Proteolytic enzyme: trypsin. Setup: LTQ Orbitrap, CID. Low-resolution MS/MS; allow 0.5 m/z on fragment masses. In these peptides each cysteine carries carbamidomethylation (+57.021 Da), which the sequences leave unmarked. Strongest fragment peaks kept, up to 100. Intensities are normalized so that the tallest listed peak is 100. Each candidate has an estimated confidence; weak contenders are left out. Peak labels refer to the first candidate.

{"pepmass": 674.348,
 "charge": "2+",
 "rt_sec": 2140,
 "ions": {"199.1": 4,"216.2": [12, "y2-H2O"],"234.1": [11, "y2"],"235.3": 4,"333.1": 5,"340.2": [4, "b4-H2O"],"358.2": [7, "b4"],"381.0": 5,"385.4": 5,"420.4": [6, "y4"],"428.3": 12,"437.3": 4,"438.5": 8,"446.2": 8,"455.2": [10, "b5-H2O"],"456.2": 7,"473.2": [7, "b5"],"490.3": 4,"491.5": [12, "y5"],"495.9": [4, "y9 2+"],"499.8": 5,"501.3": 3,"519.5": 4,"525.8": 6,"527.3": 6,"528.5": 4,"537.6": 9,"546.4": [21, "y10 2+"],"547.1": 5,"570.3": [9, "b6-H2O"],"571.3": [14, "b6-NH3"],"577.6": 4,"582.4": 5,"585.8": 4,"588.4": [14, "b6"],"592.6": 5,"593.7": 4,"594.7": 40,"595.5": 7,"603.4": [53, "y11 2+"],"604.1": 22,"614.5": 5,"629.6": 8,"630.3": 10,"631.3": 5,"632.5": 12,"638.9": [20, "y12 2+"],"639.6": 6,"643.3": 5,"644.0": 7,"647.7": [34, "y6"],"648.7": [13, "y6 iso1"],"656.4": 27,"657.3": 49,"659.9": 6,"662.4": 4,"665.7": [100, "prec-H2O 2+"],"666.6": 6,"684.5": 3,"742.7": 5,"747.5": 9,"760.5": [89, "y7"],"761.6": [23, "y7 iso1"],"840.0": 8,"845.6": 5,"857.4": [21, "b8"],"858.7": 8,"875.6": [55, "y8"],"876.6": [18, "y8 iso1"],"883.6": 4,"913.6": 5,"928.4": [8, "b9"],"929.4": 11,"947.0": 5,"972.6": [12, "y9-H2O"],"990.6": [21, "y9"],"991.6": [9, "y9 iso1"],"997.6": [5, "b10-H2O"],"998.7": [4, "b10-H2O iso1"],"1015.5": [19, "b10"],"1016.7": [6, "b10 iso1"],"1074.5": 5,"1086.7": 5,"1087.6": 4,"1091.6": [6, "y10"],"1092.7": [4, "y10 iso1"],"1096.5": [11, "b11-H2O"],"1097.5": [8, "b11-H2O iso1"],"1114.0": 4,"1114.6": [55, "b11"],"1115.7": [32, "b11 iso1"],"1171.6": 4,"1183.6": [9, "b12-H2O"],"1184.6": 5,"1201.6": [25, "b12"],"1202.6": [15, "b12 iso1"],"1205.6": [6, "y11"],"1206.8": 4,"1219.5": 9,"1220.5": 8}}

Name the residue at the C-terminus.
Lysine, i.e. K.

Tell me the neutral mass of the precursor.
1346.681 Da = 2 × (m/z − 1.00728).

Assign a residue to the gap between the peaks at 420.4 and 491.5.
For a gap of 71.1, the match is alanine (A), with residue mass 71.0.

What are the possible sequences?
AANTDDIRASVSK
Assignment confidence: 99%

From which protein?
DUF883 family protein (GFL91_10275, A0A4R0BHU3, Rhizobium leguminosarum), residues 2 to 14 (not unique: other genes encoding it, 1).